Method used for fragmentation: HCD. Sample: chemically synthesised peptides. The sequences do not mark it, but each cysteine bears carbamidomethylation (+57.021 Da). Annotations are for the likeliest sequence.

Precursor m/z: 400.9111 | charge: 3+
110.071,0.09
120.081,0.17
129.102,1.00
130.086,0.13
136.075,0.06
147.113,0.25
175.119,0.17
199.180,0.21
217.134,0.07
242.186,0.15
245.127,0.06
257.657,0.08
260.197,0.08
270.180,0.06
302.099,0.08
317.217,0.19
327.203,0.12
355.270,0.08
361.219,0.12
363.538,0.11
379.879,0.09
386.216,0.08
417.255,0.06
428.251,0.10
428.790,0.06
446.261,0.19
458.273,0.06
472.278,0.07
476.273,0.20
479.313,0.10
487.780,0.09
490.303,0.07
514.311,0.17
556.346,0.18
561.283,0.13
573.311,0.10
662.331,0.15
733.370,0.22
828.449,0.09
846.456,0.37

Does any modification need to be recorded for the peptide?
None.

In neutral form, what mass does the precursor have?
1199.711 Da, i.e. (m/z − 1.00728) × 3.

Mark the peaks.
y1 +K 147.113
y2 +L 260.197
y3 +G 317.217
y4 +E 446.261
y5 +D 561.283
y6 +T 662.331
y7 +A 733.370
y8 +L 846.456
y9^2 +K 487.780
b3 +LLK 355.270
y1-18 129.102
y1-17 130.086
y2-18 242.186
y4-18 428.251
y8-18 828.449
a2 199.180
DEG internal 302.099

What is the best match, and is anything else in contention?
LLKLATDEGLK
ID confidence: 99%

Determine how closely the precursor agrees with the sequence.
From the calculated m/z, 400.9115, an error of -0.9 ppm follows.

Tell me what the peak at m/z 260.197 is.
mz=260.197; ion=y2; description=the last 2 residues (LK), charge 1+

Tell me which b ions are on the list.
b3.

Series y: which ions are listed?
y1, y2, y3, y4, y5, y6, y7, y8 and y9.